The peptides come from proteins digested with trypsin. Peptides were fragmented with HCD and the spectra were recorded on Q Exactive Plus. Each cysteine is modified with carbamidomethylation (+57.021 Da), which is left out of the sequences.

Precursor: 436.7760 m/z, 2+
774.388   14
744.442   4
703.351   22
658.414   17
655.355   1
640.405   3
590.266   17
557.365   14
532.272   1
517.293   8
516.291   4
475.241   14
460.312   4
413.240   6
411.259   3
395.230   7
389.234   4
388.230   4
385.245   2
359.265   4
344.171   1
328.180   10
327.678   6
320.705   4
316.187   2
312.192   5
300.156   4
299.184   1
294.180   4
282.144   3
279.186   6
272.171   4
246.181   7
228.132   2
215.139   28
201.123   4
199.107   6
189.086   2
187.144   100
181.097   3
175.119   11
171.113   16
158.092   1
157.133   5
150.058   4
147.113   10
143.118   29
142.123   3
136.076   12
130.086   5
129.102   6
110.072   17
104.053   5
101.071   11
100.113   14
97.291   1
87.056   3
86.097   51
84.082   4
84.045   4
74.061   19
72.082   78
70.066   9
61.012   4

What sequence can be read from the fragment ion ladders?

Neutral precursor mass: 871.537 Da, from m/z 436.7760 at charge 2+.

y series, reading in from the C-terminus, initial value water plus a proton (19.018):
y1 147.113: +128.095 = K
y2 246.181: +99.068 = V
y3 359.265: +113.084 = L/I
y4 460.312: +101.047 = T
y5 557.365: +97.053 = P
y6 658.414: +101.049 = T
Last y -> MH+ (whole peptide): 214.13 = tentatively L/I + T, order unknown

b ions in order from the N-terminus, measured from a proton (1.007):
b2 215.139: +214.132 = tentatively L/I + T, order unknown
b3 316.187: +101.048 = T
b4 413.240: +97.053 = P

Reading, N- to C-terminus: {214.132}TPTLVK (unresolved stretches are given as masses). Read L as L or I.

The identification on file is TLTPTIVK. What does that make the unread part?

- TL: calculated 214.132, observed 214.132
Total: 871.538 Da calculated, 871.537 Da from the precursor.

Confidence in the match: secure
Fragment assignments: Imm-P (70.066), Imm-V (72.082), a1 (74.061), Imm-K-NH3 (84.082), Imm-L/I (86.097), y1-H2O (129.102), y1-NH3 (130.086), y1 (147.113), internal TP-H2O (181.097), a2 (187.144), internal TP (199.107), b2 (215.139), y2 (246.181), y5 2+ (279.186), internal TPT-H2O (282.144), internal LTP-H2O (294.180), internal TPT (300.156), internal LTP (312.192), b3 (316.187), y6-H2O 2+ (320.705), y3 (359.265), a4 (385.245), b4-H2O (395.230), internal PTIV (411.259), b4 (413.240), y4 (460.312), y5 (557.365), y6-H2O (640.405), y6 (658.414)
Likely co-fragmented peptide: VAIDNWR (2+), giving b2 (171.113), y1 (175.119), y3 (475.241), y4 (590.266), y5 (703.351), y6 (774.388)